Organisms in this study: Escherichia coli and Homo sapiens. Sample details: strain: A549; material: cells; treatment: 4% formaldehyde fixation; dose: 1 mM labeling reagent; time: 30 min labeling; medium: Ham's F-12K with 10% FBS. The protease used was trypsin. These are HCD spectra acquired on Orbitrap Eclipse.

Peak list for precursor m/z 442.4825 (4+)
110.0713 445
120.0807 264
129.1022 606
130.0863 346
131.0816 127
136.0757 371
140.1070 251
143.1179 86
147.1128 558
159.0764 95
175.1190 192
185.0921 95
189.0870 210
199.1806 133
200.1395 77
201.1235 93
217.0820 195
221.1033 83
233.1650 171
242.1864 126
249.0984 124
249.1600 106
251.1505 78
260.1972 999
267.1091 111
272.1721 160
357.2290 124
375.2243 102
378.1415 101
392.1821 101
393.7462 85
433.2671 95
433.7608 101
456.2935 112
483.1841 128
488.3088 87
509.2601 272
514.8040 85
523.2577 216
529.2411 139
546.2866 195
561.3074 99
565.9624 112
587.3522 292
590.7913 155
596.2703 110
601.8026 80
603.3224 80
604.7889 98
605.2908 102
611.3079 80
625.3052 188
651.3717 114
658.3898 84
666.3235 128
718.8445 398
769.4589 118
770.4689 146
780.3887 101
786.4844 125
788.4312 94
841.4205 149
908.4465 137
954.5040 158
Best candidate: ASEEHLK(prop)QHYIDLK, 0.75; alternatively something else, 0.25
Measured neutral mass: 1765.901 Da
Identified fragments:
* 110.0713 = H immonium
* 129.1022 = y1-18
* 130.0863 = y1-17
* 131.0816 = a2
* 136.0757 = Y immonium
* 147.1128 = y1
* 159.0764 = b2
* 242.1864 = y2-18
* 260.1972 = y2
* 375.2243 = y3
* 392.1821 = internal-YID
* 483.1841 = internal-SEEH
* 488.3088 = y4
* 529.2411 = internal-HYID
* 565.9624 = y13^3+
* 651.3717 = y5
* 788.4312 = y6